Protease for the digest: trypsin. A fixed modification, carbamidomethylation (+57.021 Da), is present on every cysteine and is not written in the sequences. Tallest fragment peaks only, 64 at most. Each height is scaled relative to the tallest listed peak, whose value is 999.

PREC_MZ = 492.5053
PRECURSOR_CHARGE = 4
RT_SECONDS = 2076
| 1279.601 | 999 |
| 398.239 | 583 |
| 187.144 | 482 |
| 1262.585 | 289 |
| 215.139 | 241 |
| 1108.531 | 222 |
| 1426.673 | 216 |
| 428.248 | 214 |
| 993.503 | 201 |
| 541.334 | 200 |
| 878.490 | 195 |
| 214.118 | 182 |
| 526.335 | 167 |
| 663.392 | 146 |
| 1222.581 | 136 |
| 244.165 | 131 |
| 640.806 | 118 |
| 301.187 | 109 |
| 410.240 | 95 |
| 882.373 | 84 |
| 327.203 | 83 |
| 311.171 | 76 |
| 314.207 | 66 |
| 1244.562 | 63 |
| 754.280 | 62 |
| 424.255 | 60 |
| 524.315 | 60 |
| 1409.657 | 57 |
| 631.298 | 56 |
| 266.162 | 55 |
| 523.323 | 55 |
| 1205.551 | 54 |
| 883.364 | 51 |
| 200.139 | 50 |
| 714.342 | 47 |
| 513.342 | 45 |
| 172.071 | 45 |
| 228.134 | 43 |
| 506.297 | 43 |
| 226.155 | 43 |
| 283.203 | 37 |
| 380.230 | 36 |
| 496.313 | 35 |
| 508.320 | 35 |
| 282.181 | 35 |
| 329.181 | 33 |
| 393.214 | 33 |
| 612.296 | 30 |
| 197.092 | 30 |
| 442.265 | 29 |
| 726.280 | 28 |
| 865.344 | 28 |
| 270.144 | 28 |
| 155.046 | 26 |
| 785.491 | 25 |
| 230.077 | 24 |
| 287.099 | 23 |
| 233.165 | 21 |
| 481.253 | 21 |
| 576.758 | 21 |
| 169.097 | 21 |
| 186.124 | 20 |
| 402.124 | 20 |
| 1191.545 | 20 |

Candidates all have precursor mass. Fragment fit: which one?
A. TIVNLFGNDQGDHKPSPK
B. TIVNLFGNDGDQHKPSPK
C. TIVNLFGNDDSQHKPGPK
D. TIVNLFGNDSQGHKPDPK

Candidate C. Ion types: b and y; matched: 11 for A, 10 for B, 15 for C and 10 for D.

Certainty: very strong, 99%
Matched peaks:
m/z 1279.601: y_12+
m/z 398.239: y_4+
m/z 187.144: a_2+
m/z 1262.585: y_12-NH3+
m/z 215.139: b_2+
m/z 1108.531: y_10+
m/z 1426.673: y_13+
m/z 428.248: b_4+
m/z 993.503: y_9+
m/z 541.334: b_5+
m/z 878.490: y_8+
m/z 214.118: internal VN
m/z 526.335: y_5+
m/z 663.392: y_6+
m/z 1222.581: y_11+
m/z 244.165: y_2+
m/z 301.187: y_3+
m/z 410.240: b_4-H2O+
m/z 327.203: internal IVN
m/z 314.207: b_3+
m/z 1409.657: y_13-NH3+
m/z 631.298: y_12-H2O++
m/z 266.162: internal HK
m/z 523.323: b_5-H2O+
m/z 1205.551: y_11-NH3+
m/z 200.139: internal NL-CO
m/z 513.342: a_5+
m/z 172.071: internal GN
m/z 228.134: internal NL
m/z 226.155: y_2-H2O+
m/z 380.230: y_4-H2O+
m/z 230.077: internal ND
m/z 287.099: internal GND
m/z 481.253: internal SQHK
m/z 186.124: internal VN-CO
m/z 402.124: internal GNDD